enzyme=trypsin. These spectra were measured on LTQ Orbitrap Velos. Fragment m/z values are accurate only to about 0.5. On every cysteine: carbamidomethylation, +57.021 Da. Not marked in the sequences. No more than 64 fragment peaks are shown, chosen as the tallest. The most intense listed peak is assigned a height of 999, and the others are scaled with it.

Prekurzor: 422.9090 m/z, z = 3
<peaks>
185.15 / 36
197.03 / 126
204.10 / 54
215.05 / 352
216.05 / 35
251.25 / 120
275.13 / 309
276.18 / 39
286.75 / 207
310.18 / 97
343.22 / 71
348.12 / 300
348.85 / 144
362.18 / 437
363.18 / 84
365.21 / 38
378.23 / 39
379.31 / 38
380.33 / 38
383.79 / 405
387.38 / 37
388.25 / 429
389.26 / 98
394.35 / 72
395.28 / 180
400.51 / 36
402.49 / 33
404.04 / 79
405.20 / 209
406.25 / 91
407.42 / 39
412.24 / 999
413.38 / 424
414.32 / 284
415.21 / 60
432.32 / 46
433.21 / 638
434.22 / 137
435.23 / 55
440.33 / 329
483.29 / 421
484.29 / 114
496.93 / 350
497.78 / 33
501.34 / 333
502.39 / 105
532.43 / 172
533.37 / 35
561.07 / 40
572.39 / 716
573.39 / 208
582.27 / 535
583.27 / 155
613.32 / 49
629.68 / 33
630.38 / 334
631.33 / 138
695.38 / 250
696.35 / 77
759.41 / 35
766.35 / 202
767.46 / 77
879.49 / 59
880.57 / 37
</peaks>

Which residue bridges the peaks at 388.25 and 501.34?
The gap amounts to 113.09; the matching residue is leucine or isoleucine (L/I) at residue mass 113.08.

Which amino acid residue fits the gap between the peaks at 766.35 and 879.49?
The residue matching the gap of 113.14 is leucine or isoleucine (L/I), residue mass 113.08.

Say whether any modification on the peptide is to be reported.
The answer is no.

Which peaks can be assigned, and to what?
204.10 = y2 | 275.13 = y3 | 388.25 = y4 | 501.34 = y5 | 251.25 = y5^2 | 572.39 = y6 | 286.75 = y6^2 | 343.22 = y7^2 | 582.27 = b4 | 695.38 = b5 | 348.12 = b5^2 | 766.35 = b6 | 383.79 = b6^2 | 879.49 = b7 | 440.33 = b7^2 | 496.93 = b8^2 | 532.43 = b9^2 | 389.26 = y4+i | 502.39 = y5+i | 573.39 = y6+i | 583.27 = b4+i | 696.35 = b5+i | 767.46 = b6+i | 880.57 = b7+i

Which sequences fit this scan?
1. RYDFLALLAGK [confident]

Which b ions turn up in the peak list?
b4, b5, b6, b7, b8 and b9.

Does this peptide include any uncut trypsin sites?
Missed after R1; count 1.

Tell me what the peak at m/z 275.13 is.
The m/z 275.13 peak is y3, meaning the last 3 residues (AGK), charge 1+.